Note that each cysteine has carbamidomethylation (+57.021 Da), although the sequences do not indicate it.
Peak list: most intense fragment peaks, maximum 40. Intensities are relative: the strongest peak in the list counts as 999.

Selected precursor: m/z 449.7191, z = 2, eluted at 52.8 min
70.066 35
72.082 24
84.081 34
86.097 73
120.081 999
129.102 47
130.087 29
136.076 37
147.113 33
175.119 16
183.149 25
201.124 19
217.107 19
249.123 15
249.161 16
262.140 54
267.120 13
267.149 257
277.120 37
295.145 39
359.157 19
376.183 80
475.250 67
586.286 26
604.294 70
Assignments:
  72.082 immonium V
  84.081 immonium K-NH3
  120.081 immonium F
  129.102 y1-H2O+
  130.087 y1-NH3+
  147.113 y1+
  249.123 int FE-CO
  262.140 y2+
  267.149 a2+
  277.120 int FE
  295.145 b2+
  359.157 y3-NH3+
  376.183 y3+
  475.250 y4+
  586.286 y5-H2O+
  604.294 y5+
Putative peptide: FFEVNDK (prob. 0.99)
PTMs: none; Calculated monoisotopic mass: 897.4232 Da; Precursor mass error: +0.5 ppm; Explained intensity: 88%; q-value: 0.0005; Source protein: Small ribosomal subunit protein bS1 (rpsA, P56008); Measured neutral mass: 897.424 Da; Stretches of unproven order: none

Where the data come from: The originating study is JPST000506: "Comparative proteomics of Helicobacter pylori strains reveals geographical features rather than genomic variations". Experimental condition: organism: Helicobacter pylori. Proteolytic enzyme: trypsin.